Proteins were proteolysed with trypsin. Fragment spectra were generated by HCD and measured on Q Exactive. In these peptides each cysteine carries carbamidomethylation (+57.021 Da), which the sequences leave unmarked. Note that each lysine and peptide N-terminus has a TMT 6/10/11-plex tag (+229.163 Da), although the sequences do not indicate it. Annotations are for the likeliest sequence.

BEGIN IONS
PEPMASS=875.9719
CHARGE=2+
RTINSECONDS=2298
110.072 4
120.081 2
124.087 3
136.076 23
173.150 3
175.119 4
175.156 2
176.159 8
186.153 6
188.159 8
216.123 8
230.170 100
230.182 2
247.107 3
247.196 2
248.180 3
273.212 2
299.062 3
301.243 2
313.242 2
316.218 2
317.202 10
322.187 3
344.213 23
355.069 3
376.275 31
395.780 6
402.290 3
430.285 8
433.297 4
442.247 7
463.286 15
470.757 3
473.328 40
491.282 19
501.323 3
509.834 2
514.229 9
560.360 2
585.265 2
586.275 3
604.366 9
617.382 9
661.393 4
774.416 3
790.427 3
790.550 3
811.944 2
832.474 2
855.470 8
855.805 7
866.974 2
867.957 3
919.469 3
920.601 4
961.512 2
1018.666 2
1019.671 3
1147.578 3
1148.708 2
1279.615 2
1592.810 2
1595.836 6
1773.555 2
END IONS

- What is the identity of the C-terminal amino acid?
  The residue is lysine (K).

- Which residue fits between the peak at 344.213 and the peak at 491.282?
  It works out to 147.069, which fits phenylalanine (F) (residue mass 147.068).

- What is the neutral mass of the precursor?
  Using (m/z − 1.00728) × 2, the mass is 1749.929 Da.

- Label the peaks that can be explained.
  120.081 is imm. F; 230.170 is cleaved tag; 316.218 is a1; 344.213 is b1; 376.275 is y1; 463.286 is a2; 473.328 is y2; 491.282 is b2; 560.360 is y3; 604.366 is b3; 617.382 is y4; 661.393 is b4; 790.427 is b5; 832.474 is y6; 866.974 is p-H2O²⁺; 919.469 is b6; 961.512 is y7; 1147.578 is y9

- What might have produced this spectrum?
  NFLGEESQGSPK (secure)

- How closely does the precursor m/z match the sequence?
  Calculation gives m/z 875.9724, hence an error of -0.6 ppm.

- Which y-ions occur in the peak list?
  y1, y2, y3, y4, y6, y7 and y9.

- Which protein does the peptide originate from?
  RIKEN cDNA 9330159F19 gene (9330159F19Rik, D3Z623), residues 120 to 131.